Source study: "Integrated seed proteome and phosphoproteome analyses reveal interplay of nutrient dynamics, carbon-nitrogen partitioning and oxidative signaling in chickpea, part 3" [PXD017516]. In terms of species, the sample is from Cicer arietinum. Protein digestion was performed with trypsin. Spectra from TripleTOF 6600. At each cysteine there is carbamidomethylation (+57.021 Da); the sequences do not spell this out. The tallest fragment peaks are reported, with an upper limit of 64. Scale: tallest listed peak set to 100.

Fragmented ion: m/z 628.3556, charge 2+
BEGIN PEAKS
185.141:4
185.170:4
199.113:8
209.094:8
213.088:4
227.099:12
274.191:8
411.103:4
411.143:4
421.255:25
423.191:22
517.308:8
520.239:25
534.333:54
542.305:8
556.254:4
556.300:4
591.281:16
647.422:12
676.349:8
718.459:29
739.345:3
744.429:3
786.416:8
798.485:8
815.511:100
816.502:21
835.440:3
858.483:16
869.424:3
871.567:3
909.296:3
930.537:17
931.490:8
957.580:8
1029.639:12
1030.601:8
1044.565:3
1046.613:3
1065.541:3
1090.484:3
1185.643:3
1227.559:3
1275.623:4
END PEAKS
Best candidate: EPVDPAILFVR
Certainty: very strong
Modified residues: none
Formula: C59H94N14O16
Monoisotopic mass: 1254.6972 Da
Precursor mass error: -0.5 ppm
Intensity explained: 65%
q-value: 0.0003
Organism: Cicer arietinum
Labelled peaks: 209.09: b2-H2O; 213.09: int. DP; 227.10: b2; 421.26: y3; 423.19: b4-H2O; 517.31: y4-NH3; 520.24: b5-H2O; 534.33: y4; 591.28: b6-H2O; 647.42: y5; 718.46: y6; 798.49: y7-NH3; 815.51: y7; 930.54: y8